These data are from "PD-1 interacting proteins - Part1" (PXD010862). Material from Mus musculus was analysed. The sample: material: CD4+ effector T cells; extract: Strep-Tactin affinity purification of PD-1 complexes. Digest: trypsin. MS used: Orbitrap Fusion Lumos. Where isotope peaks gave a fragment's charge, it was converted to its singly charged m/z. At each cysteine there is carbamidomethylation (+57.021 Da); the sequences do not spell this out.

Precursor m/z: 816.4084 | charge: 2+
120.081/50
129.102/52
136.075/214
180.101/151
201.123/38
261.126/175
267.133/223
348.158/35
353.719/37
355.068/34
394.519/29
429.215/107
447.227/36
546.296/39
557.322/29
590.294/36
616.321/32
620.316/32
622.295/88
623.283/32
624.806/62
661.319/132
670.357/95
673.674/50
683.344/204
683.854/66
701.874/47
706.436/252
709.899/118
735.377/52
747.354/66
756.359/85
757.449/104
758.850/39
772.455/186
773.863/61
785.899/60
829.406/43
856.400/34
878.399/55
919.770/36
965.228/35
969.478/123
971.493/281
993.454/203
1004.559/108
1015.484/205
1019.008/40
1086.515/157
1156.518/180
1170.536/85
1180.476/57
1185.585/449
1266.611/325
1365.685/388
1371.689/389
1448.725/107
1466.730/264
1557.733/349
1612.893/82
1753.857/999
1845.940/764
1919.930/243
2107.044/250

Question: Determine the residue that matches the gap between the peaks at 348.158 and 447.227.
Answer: That is a gap of 99.069, so it matches valine (V) (residue mass 99.068).

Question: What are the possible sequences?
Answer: IM[+15.9949]SVVDPNHSGLVTF, probability 0.99

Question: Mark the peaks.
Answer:
- 120.081: F immonium
- 261.126: b2
- 267.133: y2
- 348.158: b3
- 429.215: b4-18
- 447.227: b4
- 546.296: b5
- 624.806: b12-18(2+)
- 661.319: b6
- 683.344: b13(2+)
- 971.493: y9
- 1086.515: y10
- 1185.585: y11
- 1266.611: b12
- 1365.685: b13
- 1371.689: y13
- 1448.725: b14-18
- 1466.730: b14

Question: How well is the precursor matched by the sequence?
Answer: Calc. m/z 816.4085, error -0.2 ppm.

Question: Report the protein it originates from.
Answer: Alpha-actinin-4 (Actn4, P57780), residues 815 to 829.

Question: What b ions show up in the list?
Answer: b2, b3, b4, b5, b6, b12, b13 and b14.

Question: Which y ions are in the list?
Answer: y2, y9, y10, y11 and y13.